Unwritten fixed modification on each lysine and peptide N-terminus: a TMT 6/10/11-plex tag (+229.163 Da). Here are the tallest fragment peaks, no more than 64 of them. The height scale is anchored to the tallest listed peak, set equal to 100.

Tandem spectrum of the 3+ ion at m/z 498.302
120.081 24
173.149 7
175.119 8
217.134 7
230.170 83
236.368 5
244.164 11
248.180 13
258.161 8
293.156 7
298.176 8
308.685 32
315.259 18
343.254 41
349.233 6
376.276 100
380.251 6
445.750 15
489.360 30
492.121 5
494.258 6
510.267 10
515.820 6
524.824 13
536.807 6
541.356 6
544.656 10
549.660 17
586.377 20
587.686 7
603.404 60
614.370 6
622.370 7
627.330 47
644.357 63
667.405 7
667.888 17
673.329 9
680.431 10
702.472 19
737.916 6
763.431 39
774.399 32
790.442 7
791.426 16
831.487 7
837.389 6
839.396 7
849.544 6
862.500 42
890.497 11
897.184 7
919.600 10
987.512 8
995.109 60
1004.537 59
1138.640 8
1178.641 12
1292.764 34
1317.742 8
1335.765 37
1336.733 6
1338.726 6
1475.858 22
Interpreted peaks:
376.276	y1
489.360	y2
603.404	y3
702.472	y4
849.544	y5
258.161	b2(2+)
644.357	b3
791.426	b4
890.497	b5
445.750	b5(2+)
1004.537	b6
586.377	y3-17
627.330	b3-17
774.399	b4-17
987.512	b6-17
494.258	b6-17(2+)
763.431	a4
862.500	a5
120.081	Imm-F
230.170	intact tag
Candidate: REEFVNIK, 99%
Chemical formula: C62[13C]8H115N15[15N]2O18; Cleavages seen: 6 of 7; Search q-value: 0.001; From protein: Protein regulator of cytokinesis 1 (PRC1, A0A8C0PUG0); Protein's organism: Canis lupus; Neutral mass: 1491.884 Da

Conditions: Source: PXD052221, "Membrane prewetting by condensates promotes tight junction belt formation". Taxon: Canis lupus familiaris. The sample: strain: MDCK-II. The enzyme used for digestion was trypsin. The spectra were recorded on Orbitrap Fusion Lumos.